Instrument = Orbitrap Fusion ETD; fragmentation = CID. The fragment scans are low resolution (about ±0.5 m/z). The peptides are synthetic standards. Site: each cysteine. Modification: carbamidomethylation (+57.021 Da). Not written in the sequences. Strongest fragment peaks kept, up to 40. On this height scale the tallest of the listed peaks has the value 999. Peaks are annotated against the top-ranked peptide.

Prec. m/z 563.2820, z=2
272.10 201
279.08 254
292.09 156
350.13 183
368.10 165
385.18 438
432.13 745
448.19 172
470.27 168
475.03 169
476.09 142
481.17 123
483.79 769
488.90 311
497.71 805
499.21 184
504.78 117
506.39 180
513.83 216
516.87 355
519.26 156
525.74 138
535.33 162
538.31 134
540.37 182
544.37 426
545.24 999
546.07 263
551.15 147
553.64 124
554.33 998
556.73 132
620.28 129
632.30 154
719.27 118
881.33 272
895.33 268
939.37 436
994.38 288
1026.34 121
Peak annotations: y9 (939.37) | y9²⁺ (470.27) | y10 +S (1026.34) | y10²⁺ (513.83) | b9 (881.33) | b10 +L (994.38) | b10²⁺ (497.71) | b7-NH3 (620.28) | y4 or b10-H2O²⁺ (488.90) | p-H2O²⁺ (554.33)
Interpretation: VSGGQAHEDLL
Match confidence: 90%
PTMs: none; Calculated mass: 1124.5462 Da; Error: +2.9 ppm; Matched intensity: 33%; Bond coverage: 4 of 10; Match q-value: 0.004; Peptide ends: one end was not made by the enzyme; Residues the ladder does not order: G3-D9